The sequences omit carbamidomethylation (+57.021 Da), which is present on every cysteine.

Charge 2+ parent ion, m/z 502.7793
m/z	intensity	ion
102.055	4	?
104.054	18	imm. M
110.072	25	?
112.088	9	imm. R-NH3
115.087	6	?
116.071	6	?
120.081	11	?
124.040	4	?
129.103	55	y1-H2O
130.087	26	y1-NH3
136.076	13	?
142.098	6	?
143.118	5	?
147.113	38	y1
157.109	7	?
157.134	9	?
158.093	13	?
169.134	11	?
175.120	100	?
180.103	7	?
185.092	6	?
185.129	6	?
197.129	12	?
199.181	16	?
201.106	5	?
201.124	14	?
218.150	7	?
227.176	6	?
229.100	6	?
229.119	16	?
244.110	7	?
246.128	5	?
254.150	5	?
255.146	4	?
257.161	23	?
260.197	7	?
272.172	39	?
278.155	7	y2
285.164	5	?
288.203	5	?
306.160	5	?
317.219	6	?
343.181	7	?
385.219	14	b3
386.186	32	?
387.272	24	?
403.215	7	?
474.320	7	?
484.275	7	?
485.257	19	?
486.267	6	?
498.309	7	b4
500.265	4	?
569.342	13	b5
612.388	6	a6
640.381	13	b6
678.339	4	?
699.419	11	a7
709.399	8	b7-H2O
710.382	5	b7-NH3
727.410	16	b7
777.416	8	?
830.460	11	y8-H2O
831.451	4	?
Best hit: RLDIAASMK
Probability: 0.99
Chemical formula: C42H77N13O13S
Precursor error: -4.4 ppm
Explained intensity: 32%
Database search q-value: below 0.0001
Protein: alpha-galactosidase (NCU05136, Q1K5A3)
Measured neutral mass: 1003.544 Da

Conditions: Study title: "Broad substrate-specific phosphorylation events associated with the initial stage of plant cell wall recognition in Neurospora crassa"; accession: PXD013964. The sample originates from Neurospora crassa. Sample details: strain: FGSC 2489; genotype: wild type; medium: Vogel's salts, pre-grown on 2% sucrose; treatment: D-xylose; dose: 2 mM; time: 2 minute. The protease here was trypsin. Analysis was carried out on Q Exactive.